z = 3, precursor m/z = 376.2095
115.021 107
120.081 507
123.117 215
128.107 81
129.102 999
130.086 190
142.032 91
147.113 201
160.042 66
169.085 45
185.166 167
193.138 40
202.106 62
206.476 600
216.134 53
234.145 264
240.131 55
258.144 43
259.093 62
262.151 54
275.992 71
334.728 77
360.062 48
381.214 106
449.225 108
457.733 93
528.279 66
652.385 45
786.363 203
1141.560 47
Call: VIKEEFFSK - very high
Modifications: none | Molecular formula: C54H83N11O15 | Calculated monoisotopic mass: 1125.6070 Da | Mass error: -0.3 ppm | Intensity explained: 64% | Cleavages seen: 6 of 8 | Protein's organism: Pyrococcus furiosus | Neutral mass: 1125.607 Da
Identified fragments: 120.081 (F immonium), 129.102 (y1-H2O), 130.086 (y1-NH3), 147.113 (y1), 185.166 (a2), 216.134 (y2-H2O), 234.145 (y2), 258.144 (int KE), 259.093 (int EE), 381.214 (y3), 449.225 (y7-NH3²⁺), 457.733 (y7²⁺), 528.279 (y4), 786.363 (y6)

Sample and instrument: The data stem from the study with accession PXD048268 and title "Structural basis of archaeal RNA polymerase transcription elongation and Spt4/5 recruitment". The sample was sourced from Pyrococcus furiosus. The sample: strain: HisOnly; material: His-tag affinity eluate from cell lysate; genotype: plasmid expressing 6xHis-tag only; treatment: pulldown bait: His-tag only (control); time: 12 hours growth; medium: half-strength SME with yeast extract, peptone, pyruvate; setting: 95 °C, anaerobic. Proteolysis: trypsin. These spectra were measured on Q Exactive HF.